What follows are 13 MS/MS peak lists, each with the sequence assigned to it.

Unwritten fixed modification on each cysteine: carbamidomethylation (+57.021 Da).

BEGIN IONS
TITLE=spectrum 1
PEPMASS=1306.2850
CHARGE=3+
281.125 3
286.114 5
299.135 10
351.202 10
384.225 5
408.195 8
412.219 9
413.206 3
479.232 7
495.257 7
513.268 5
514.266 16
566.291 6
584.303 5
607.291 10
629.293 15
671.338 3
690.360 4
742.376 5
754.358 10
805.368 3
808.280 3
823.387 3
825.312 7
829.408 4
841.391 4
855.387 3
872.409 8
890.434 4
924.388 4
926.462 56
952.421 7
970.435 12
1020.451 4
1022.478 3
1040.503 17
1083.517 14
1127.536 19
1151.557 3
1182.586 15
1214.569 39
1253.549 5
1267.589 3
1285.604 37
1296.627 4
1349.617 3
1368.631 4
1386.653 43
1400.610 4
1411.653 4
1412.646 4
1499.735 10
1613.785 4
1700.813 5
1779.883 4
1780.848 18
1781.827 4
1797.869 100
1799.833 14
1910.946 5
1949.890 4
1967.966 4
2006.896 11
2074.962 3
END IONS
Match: LM(ox)FAQFSELVNDFYNNGLPSNLTASSNPSLDYGFK [very strong, 99%]
Chemical formula: C177H258N42O57S
Theoretical neutral mass: 3915.8302 Da
Explained intensity: 85%
Backbone bonds with an ion: 27 of 34
Residues the ladder does not order: L1-F3, F13-N16, G33-K35
Explained peaks: 1797.869 = y17, 926.462 = y8, 1386.653 = y13, 1214.569 = y11, 1285.604 = y12, 1127.536 = y10, 1780.848 = y17-NH3, 1040.503 = y9, 514.266 = y4, 1182.586 = b10, 629.293 = y5, 1083.517 = b9, 970.435 = b8, 2006.896 = b17, 754.358 = b6, 299.135 = int PSN, 1499.735 = y14, 607.291 = b5, 351.202 = y3, 412.219 = int LPSN, 408.195 = b3, 479.232 = b4, 952.421 = b8-H2O, 1700.813 = y16, 513.268 = int PSNLT, 584.303 = int PSNLTA, 742.376 = y6, 286.114 = int NNG, 1910.946 = y18, 890.434 = y17-H2O++, 841.391 = b7, 829.408 = y7, 1412.646 = b12 isotope, 1613.785 = y15, 690.360 = b6-CH4SO, 1368.631 = y13-H2O, 1411.653 = b12, 1967.966 = y19, 1296.627 = b11, 281.125 = int PSN-H2O, 1267.589 = y12-H2O, 823.387 = b7-H2O

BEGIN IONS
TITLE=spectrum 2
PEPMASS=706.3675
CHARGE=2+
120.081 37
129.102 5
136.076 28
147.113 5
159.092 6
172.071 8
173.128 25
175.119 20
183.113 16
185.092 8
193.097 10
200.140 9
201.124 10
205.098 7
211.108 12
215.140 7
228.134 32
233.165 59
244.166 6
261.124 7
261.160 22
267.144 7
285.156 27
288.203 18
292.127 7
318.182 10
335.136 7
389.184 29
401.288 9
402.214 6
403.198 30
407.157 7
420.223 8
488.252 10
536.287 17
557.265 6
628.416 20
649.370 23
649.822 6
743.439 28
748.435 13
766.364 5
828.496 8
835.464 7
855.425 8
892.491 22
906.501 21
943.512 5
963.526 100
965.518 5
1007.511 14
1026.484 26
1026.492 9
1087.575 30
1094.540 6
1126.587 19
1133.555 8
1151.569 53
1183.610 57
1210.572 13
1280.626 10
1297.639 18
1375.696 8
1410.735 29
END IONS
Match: IFGSDGSVITM(ox)LR [very strong, 99%]
Chemical formula: C61H102N16O20S
Theoretical neutral mass: 1410.7177 Da
Explained intensity: 36%
Backbone bonds with an ion: 11 of 12
Residues the ladder does not order: T10-M11
Explained peaks: 233.165 = a2, 1151.569 = y11, 120.081 = F immonium, 1087.575 = y11-CH4SO, 649.370 = y5, 261.160 = b2, 892.491 = y8, 175.119 = y1, 288.203 = y2, 536.287 = y4, 1007.511 = y9, 748.435 = y6, 318.182 = b3, 1280.626 = y12-H2O, 828.496 = y8-CH4SO, 1133.555 = y11-H2O, 292.127 = int FGS, 835.464 = y7, 407.157 = int FGSD, 1094.540 = y10, 649.822 = y12++

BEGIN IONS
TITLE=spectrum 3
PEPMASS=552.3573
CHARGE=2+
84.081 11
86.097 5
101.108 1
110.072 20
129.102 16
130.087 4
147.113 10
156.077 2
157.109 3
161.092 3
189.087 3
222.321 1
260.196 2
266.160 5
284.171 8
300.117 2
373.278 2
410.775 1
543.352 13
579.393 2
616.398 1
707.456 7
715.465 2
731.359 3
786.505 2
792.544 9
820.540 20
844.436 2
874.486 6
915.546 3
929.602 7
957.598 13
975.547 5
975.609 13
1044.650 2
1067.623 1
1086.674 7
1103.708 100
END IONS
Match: RPLVLQLHK [very strong, 99%]
Chemical formula: C51H90N16O11
Theoretical neutral mass: 1102.6975 Da
Explained intensity: 80%
Backbone bonds with an ion: 4 of 8
Residues the ladder does not order: R1-L5
Explained peaks: 1103.708 = parent, 820.540 = b7, 110.072 = H immonium, 129.102 = y1-H2O, 543.352 = parent-H2O++, 957.598 = b8, 84.081 = K-NH3 immonium, 147.113 = y1, 792.544 = a7, 284.171 = y2, 929.602 = a8, 707.456 = b6, 86.097 = L/I immonium, 266.160 = y2-H2O, 130.087 = y1-NH3, 579.393 = b5, 101.108 = K immonium, 410.775 = b7++

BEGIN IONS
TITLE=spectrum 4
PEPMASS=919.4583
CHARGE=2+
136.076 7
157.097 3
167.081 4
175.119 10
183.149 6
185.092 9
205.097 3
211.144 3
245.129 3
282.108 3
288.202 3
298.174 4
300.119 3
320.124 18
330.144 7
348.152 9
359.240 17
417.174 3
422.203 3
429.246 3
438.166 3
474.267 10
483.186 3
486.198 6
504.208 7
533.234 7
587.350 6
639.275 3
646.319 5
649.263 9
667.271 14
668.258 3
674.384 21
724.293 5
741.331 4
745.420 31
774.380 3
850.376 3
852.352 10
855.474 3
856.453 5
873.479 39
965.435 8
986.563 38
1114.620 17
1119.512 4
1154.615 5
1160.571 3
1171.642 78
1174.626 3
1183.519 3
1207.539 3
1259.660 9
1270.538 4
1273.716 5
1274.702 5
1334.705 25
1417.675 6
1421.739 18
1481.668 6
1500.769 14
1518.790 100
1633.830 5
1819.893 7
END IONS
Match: FGDPSYGQLQASLDALR [very strong, 99%]
Chemical formula: C81H124N22O27
Theoretical neutral mass: 1836.9006 Da
Explained intensity: 86%
Backbone bonds with an ion: 15 of 16
Residues the ladder does not order: F1-G2
Explained peaks: 1518.790 = y14, 1171.642 = y11, 873.479 = y8, 986.563 = y9, 745.420 = y7, 1334.705 = y12, 674.384 = y6, 320.124 = b3, 1421.739 = y13, 1114.620 = y10, 359.240 = y3, 1500.769 = y14-H2O, 667.271 = b6, 852.352 = b8, 175.119 = y1, 474.267 = y4, 348.152 = int PSY, 649.263 = b6-H2O, 185.092 = int PS, 965.435 = b9, 136.076 = Y immonium, 330.144 = int PSY-H2O, 533.234 = int PSYGQ, 504.208 = b5, 486.198 = b5-H2O, 587.350 = y5, 1154.615 = y11-NH3, 724.293 = b7, 1633.830 = y15, 856.453 = y8-NH3, 646.319 = int PSYGQL, 167.081 = int PS-H2O, 288.202 = y2, 639.275 = a6, 282.108 = int DPS-H2O, 417.174 = b4, 300.119 = int DPS, 205.097 = b2, 855.474 = y8-H2O, 157.097 = int PS-CO

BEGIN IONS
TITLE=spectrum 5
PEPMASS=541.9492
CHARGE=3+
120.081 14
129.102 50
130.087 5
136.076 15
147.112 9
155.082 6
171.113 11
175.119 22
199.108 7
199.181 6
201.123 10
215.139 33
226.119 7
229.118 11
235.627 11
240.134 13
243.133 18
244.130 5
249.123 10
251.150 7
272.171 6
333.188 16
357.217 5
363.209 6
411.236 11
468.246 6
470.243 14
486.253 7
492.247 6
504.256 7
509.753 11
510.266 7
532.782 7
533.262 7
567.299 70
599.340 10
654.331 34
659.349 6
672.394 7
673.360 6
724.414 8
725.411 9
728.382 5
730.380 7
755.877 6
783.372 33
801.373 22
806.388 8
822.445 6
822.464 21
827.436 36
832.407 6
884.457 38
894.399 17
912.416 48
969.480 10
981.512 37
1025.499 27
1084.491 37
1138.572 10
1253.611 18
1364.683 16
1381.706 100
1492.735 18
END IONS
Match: LEKDLIEESPHSAR [very strong, 99%]
Chemical formula: C69H114N20O25
Theoretical neutral mass: 1622.8264 Da
Explained intensity: 52%
Backbone bonds with an ion: 12 of 13
Residues the ladder does not order: S12-A13
Explained peaks: 1381.706 = y12, 567.299 = y5, 912.416 = y8, 654.331 = y6, 783.372 = y7, 215.139 = a2, 1025.499 = y9, 175.119 = y1, 1253.611 = y11, 1492.735 = y13-H2O, 243.133 = b2, 894.399 = y8-H2O, 1364.683 = y12-NH3, 333.188 = y3, 470.243 = y4, 229.118 = int DL, 235.627 = y4++, 599.340 = b5, 201.123 = int DL-CO, 486.253 = b4, 504.256 = y13+++, 755.877 = y13++, 468.246 = b4-H2O, 244.130 = int KD

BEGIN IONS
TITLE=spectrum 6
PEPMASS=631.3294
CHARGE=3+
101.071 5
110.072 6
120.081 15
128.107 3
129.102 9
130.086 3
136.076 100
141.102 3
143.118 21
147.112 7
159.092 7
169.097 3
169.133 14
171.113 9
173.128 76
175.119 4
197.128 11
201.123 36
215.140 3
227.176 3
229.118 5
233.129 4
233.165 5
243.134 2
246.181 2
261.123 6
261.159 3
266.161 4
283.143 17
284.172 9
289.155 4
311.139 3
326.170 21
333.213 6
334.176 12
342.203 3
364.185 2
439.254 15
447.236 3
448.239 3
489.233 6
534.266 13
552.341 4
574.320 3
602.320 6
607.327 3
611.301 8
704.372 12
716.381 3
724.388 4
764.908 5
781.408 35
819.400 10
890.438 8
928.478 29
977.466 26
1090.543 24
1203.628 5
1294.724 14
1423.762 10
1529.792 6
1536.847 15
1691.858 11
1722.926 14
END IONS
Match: TVYPVELLSADGISYHK [very strong, 99%]
Chemical formula: C87H134N20O27
Theoretical neutral mass: 1890.9727 Da
Explained intensity: 68%
Backbone bonds with an ion: 13 of 16
Residues the ladder does not order: T1-V2, V5-E6, G12-I13
Explained peaks: 136.076 = Y immonium, 173.128 = a2, 201.123 = b2, 977.466 = y9, 1090.543 = y10, 326.170 = int PVE, 143.118 = int GI-CO, 439.254 = int PVEL, 169.133 = int PV-CO, 534.266 = y4, 704.372 = y6, 1691.858 = y15, 197.128 = int PV, 819.400 = y7, 284.172 = y2, 129.102 = y1-H2O, 171.113 = int GI, 890.438 = y8, 147.112 = y1, 261.123 = int YP, 489.233 = y9++, 110.072 = H immonium, 602.320 = y11++, 764.908 = y14++, 229.118 = int VE, 1203.628 = y11, 552.341 = int PVELL, 233.129 = int YP-CO, 266.161 = y2-H2O, 215.140 = int EL-CO, 130.086 = y1-NH3, 447.236 = y3, 342.203 = int VEL, 716.381 = y13++, 227.176 = int LL, 243.134 = int EL, 364.185 = b3

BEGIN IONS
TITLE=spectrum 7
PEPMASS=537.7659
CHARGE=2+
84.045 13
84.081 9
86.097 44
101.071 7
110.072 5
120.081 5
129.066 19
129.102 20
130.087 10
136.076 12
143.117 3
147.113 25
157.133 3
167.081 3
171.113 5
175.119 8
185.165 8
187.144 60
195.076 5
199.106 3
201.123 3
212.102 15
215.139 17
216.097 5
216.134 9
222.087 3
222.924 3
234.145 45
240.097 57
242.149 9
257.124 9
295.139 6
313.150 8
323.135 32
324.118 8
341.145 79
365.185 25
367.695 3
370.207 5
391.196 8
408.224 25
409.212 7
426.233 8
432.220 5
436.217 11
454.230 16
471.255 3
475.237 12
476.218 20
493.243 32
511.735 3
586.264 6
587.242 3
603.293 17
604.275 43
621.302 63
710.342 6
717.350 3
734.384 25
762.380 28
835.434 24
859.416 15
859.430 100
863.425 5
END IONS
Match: (pyro)-QQTLQQMSK [very strong, 99%]
Chemical formula: C44H75N13O16S
Theoretical neutral mass: 1073.5175 Da
Explained intensity: 73%
Backbone bonds with an ion: 7 of 8
Residues the ladder does not order: Q1-Q2
Explained peaks: 341.145 = b3, 621.302 = y5, 187.144 = int TL-CO, 240.097 = b2, 234.145 = y2, 86.097 = L/I immonium, 604.275 = y5-NH3, 493.243 = y4, 323.135 = b3-H2O, 147.113 = y1, 365.185 = y3, 734.384 = y6, 835.434 = y7, 476.218 = y4-NH3, 129.102 = y1-H2O, 215.139 = int TL, 603.293 = y5-H2O, 454.230 = b4, 212.102 = a2, 84.045 = a1, 475.237 = y4-H2O, 436.217 = b4-H2O, 130.087 = y1-NH3, 242.149 = int LQ, 84.081 = K-NH3 immonium, 257.124 = int QQ, 216.134 = y2-H2O, 324.118 = b3-NH3, 426.233 = a4, 313.150 = a3, 101.071 = Q immonium, 409.212 = y7-H2O++, 710.342 = b6, 370.207 = int LQQ, 222.087 = b2-H2O, 471.255 = int QTLQ, 367.695 = y6++

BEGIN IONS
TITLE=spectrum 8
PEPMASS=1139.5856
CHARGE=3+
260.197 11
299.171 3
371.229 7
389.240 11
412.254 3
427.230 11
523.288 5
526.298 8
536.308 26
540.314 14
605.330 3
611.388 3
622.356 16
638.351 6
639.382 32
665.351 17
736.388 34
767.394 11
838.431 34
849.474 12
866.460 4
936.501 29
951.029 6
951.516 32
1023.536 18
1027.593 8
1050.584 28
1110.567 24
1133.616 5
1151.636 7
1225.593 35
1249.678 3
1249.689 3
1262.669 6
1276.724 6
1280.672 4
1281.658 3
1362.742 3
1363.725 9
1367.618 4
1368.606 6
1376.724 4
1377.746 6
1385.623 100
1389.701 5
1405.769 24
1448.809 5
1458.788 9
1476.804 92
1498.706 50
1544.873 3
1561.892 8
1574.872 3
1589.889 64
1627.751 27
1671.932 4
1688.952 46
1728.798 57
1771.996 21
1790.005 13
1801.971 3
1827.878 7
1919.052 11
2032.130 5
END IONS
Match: LNAQLVPKPSEVEALVTEICDSSSIAEFELK [very strong, 99%]
Chemical formula: C150H246N36O52S
Theoretical neutral mass: 3415.7433 Da
Explained intensity: 85%
Backbone bonds with an ion: 22 of 30
Residues the ladder does not order: L1-A3, P7-V12, L30-K31
Explained peaks: 1385.623 = y12, 1476.804 = b14, 1589.889 = b15, 1728.798 = y15, 1498.706 = y13, 1688.952 = b16, 1225.593 = y11, 736.388 = y6, 951.516 = b18-NH3++, 639.382 = b6, 936.501 = y8, 1627.751 = y14, 536.308 = y4, 1110.567 = y10, 1405.769 = b13, 1771.996 = b17-H2O, 1023.536 = y9, 665.351 = y5, 622.356 = b6-NH3, 540.314 = b5, 1790.005 = b17, 849.474 = y7, 389.240 = y3, 1919.052 = b18, 260.197 = y2, 427.230 = b4, 1458.788 = b14-H2O, 1561.892 = a15, 1827.878 = y16, 371.229 = y3-H2O, 638.351 = int PKPSEV, 951.029 = b18-H2O++, 1276.724 = b12, 1368.606 = y12-NH3, 523.288 = b5-NH3, 1448.809 = a14, 1389.701 = y25++, 2032.130 = b19, 1671.932 = b16-NH3, 1367.618 = y12-H2O, 412.254 = int AQLV, 299.171 = b3, 611.388 = a6

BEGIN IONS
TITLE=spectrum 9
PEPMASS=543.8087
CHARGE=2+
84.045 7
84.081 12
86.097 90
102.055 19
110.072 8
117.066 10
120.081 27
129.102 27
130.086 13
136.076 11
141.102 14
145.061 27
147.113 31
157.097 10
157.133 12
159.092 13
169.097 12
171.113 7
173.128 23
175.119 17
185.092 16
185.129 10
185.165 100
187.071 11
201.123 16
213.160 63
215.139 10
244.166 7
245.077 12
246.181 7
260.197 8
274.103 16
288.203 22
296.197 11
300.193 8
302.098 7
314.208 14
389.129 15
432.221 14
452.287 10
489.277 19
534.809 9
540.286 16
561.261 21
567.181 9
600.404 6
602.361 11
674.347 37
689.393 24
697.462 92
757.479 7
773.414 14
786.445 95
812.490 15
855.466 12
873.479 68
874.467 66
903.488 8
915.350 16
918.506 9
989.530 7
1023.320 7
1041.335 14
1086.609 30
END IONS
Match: VLTVLEGAER [very strong, 99%]
Chemical formula: C47H83N13O16
Theoretical neutral mass: 1085.6081 Da
Explained intensity: 37%
Backbone bonds with an ion: 6 of 9
Residues the ladder does not order: V1-L2, G7-E9
Explained peaks: 185.165 = a2, 86.097 = L/I immonium, 874.467 = y8, 213.160 = b2, 674.347 = y6, 1086.609 = parent, 561.261 = y5, 102.055 = E immonium, 175.119 = y1, 432.221 = y4, 773.414 = y7, 314.208 = b3, 296.197 = b3-H2O, 534.809 = parent-H2O++, 84.045 = E-H2O immonium

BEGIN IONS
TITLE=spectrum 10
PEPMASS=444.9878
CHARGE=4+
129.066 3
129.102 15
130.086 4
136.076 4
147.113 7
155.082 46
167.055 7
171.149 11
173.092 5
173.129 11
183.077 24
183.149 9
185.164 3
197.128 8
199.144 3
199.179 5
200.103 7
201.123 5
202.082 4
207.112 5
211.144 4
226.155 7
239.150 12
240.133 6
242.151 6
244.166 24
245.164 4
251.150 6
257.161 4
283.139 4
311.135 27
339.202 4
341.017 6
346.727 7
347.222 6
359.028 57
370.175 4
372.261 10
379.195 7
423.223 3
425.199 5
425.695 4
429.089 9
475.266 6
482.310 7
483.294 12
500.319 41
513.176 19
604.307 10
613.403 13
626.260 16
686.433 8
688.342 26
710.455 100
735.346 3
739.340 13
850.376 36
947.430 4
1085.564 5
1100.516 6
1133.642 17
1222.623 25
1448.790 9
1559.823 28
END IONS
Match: EAQLLHEMDPLQKPK [very strong, 99%]
Chemical formula: C78H129N21O24S
Theoretical neutral mass: 1775.9240 Da
Explained intensity: 53%
Backbone bonds with an ion: 9 of 14
Residues the ladder does not order: E1-Q3, E7-D9
Explained peaks: 710.455 = y6, 500.319 = y4, 1559.823 = y13-NH3, 311.135 = b3-H2O, 1222.623 = y10, 244.166 = y2, 183.077 = b2-H2O, 513.176 = int HEMD, 129.102 = y1-H2O, 613.403 = y5, 483.294 = y4-NH3, 372.261 = y3, 183.149 = int PL-CO, 1448.790 = y12, 147.113 = y1, 226.155 = y2-H2O, 482.310 = y4-H2O, 200.103 = int AQ, 242.151 = y4-NH3++, 251.150 = int LH, 347.222 = y6-NH3++, 173.092 = a2, 425.199 = b4-NH3, 1085.564 = y9, 211.144 = int PL, 339.202 = int PLQ, 257.161 = int QK, 130.086 = y1-NH3

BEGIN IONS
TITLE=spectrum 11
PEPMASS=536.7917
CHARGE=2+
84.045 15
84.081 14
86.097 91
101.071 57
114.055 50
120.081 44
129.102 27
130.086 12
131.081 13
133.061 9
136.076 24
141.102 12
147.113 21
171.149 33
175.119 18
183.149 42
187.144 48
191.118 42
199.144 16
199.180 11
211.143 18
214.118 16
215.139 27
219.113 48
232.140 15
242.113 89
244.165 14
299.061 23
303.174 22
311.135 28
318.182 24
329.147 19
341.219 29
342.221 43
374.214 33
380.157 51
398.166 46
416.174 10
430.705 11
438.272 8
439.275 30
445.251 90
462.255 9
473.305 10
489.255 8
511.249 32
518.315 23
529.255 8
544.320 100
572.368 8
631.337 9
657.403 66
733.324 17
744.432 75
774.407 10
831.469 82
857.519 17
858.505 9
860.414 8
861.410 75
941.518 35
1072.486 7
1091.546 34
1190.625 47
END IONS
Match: (ac)-AQSSLVAAAGR [very strong, 99%]
Chemical formula: C44H77N15O16
Theoretical neutral mass: 1071.5673 Da
Explained intensity: 50%
Backbone bonds with an ion: 10 of 10
Residues the ladder does not order: none
Explained peaks: 544.320 = y6, 86.097 = L/I immonium, 445.251 = y5, 242.113 = b2, 831.469 = y9, 744.432 = y8, 657.403 = y7, 101.071 = Q immonium, 114.055 = b1, 398.166 = b4-H2O, 941.518 = y10-H2O, 374.214 = y4, 511.249 = b5-H2O, 311.135 = b3-H2O, 303.174 = y3, 329.147 = b3, 175.119 = y1, 214.118 = a2, 232.140 = y2, 84.045 = Q-NH3 immonium, 416.174 = b4, 529.255 = b5

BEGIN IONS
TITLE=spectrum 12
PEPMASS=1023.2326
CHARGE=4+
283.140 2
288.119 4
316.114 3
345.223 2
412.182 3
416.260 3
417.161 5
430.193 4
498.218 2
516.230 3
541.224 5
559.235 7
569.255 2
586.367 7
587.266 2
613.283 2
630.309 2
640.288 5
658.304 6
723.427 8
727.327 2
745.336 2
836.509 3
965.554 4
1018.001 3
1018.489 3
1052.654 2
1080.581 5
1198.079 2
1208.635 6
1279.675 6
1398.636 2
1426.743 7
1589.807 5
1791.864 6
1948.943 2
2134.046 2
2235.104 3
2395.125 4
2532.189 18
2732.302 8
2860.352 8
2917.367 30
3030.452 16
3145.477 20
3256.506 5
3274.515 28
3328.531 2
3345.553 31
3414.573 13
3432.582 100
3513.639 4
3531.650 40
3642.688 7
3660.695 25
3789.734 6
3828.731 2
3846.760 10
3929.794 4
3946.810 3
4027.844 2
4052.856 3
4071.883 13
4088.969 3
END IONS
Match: AATGEEVSAEDLGGATVHCTVSGVSDYFAQDELHGLAIGR [very strong, 99%]
Chemical formula: C173H269N49O64S
Theoretical neutral mass: 4088.9022 Da
Explained intensity: 92%
Backbone bonds with an ion: 29 of 39
Residues the ladder does not order: A1-T3, G14-A15, T16-V17, S22-V24, S25-D26, G35-L36, I38-R40
Explained peaks: 3432.582 = y33, 3531.650 = y34, 3345.553 = y32, 2917.367 = y28, 3274.515 = y31, 3660.695 = y35, 3145.477 = y30, 2532.189 = y23, 3030.452 = y29, 3414.573 = y33-H2O, 3846.760 = y37, 2860.352 = y27, 2732.302 = y25, 723.427 = y7, 559.235 = b6, 586.367 = y6, 3642.688 = y35-H2O, 1426.743 = y13, 3789.734 = y36, 1791.864 = y16, 1279.675 = y12, 658.304 = b7, 1208.635 = y11, 640.288 = b7-H2O, 1589.807 = y14, 1080.581 = y10, 541.224 = b6-H2O, 417.161 = int TGEE, 3256.506 = y31-H2O, 3513.639 = y34-H2O, 3929.794 = y38-H2O, 2395.125 = y22, 965.554 = y9, 288.119 = int TGE, 430.193 = b5, 416.260 = y4, 316.114 = int GEE, 412.182 = b5-H2O, 836.509 = y8, 1018.001 = y19++, 2235.104 = y21, 283.140 = b4-H2O, 745.336 = b8, 727.327 = b8-H2O, 2134.046 = y20, 1198.079 = y22++, 630.309 = a7, 3828.731 = y37-H2O, 345.223 = y3, 3328.531 = y32-NH3

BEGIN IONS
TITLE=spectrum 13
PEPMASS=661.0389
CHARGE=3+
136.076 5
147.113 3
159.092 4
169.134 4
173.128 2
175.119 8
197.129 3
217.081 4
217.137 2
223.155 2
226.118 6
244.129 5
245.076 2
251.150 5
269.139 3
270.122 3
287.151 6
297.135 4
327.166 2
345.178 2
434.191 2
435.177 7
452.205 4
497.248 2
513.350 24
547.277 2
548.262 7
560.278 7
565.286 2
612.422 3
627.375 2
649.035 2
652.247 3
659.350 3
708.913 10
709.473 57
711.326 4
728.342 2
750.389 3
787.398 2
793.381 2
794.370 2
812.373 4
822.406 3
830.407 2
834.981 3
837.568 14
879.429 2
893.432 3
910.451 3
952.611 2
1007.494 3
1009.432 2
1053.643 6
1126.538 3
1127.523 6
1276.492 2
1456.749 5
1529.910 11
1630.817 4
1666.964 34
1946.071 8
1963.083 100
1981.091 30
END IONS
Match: QWHLYTVTDKPVPIKR [very strong, 99%]
Chemical formula: C93H145N25O23
Theoretical neutral mass: 1980.0945 Da
Explained intensity: 61%
Backbone bonds with an ion: 10 of 15
Residues the ladder does not order: Q1-W2, T6-V7, T8-D9, P13-K15
Explained peaks: 709.473 = y6, 1666.964 = y14, 1981.091 = parent, 513.350 = y4, 837.568 = y7, 1529.910 = y13, 708.913 = y12++, 175.119 = y1, 435.177 = b3-NH3, 548.262 = b4-NH3, 1053.643 = y9, 287.151 = a2, 1127.523 = b9-NH3, 244.129 = int DK, 251.150 = int HL, 136.076 = Y immonium, 159.092 = W immonium, 452.205 = b3, 297.135 = b2-H2O, 169.134 = int PV-CO, 812.373 = b6-NH3, 217.081 = int TD, 711.326 = b5-NH3, 197.129 = int PV, 612.422 = y5, 910.451 = b7-H2O, 1126.538 = b9-H2O, 434.191 = b3-H2O, 345.178 = int TDK, 223.155 = int HL-CO, 327.166 = int TDK-H2O, 547.277 = b4-H2O, 627.375 = y11++, 728.342 = b5, 565.286 = b4

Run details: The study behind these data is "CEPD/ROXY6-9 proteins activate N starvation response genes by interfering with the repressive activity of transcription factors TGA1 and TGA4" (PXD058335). The analysed material came from Arabidopsis thaliana. Proximity labeling (TurboID) was used to identify proteins near the glutaredoxin-like protein ROXY9/CEPD in Arabidopsis roots, to understand how CEPDs activate nitrogen starvation response genes through TGA1/TGA4 transcription factors. Roots from UBQ10:HA2-TurboID-ROXY9 lines (cepd quadruple mutant background) and a UBQ10:HA2-TurboID control line, grown under full-nutrition or full-to-low nitrogen transfer regimes, were biotin-labeled in 4 independent experiments. The sample was digested using trypsin. Instrument used: Q Exactive HF. Peaks come from MaxQuant's processed lists, in which most multiply charged fragments are given as 1+.